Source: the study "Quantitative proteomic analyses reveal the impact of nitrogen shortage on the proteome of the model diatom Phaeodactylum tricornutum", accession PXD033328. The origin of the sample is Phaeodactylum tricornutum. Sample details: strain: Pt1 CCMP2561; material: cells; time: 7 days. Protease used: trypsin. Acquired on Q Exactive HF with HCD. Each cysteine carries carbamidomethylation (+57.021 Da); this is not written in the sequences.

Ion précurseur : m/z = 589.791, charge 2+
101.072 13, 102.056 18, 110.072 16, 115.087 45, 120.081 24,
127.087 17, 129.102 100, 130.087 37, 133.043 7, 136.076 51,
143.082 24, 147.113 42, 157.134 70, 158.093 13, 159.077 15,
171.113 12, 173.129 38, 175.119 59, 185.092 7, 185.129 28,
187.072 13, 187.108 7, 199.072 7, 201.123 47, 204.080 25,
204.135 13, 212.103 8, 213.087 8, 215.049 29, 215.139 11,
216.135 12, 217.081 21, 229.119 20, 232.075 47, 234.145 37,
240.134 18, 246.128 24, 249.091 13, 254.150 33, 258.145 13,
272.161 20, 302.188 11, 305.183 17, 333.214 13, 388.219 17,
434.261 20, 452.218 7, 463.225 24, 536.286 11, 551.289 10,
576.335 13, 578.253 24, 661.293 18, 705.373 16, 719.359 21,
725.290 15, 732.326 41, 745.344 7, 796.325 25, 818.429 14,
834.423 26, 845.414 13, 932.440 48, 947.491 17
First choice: ACLEEAATVSK
ID confidence: 99%
Alternatives: none
Calculated mass: 1177.5649 Da | Intensity explained: 28% | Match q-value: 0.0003 | Protein match: Carbamoyl phosphate synthase arginine-specific large chain (PHATRDRAFT_24195, B7GEG8) | Measured neutral mass: 1177.567 Da | Order not shown by the fragments: A1-C2
Ion assignments: 147.11 [y1]; 234.15 [y2]; 333.21 [y3]; 434.26 [y4]; 576.34 [y6]; 705.37 [y7]; 834.42 [y8]; 232.08 [b2]; 129.10 [y1-H2O]; 130.09 [y1-NH3]; 216.14 [y2-H2O]; 204.08 [a2]; 102.06 [Imm-E]; 133.04 [Imm-C(cam)]
Probable co-eluting peptide: AISLAM[+15.9949]DNSSR [z=2] - 175.12 [y1]; 185.13 [b2]; 272.16 [b3]; 463.23 [y4]; 578.25 [y5]; 725.29 [y6]; 796.33 [y7]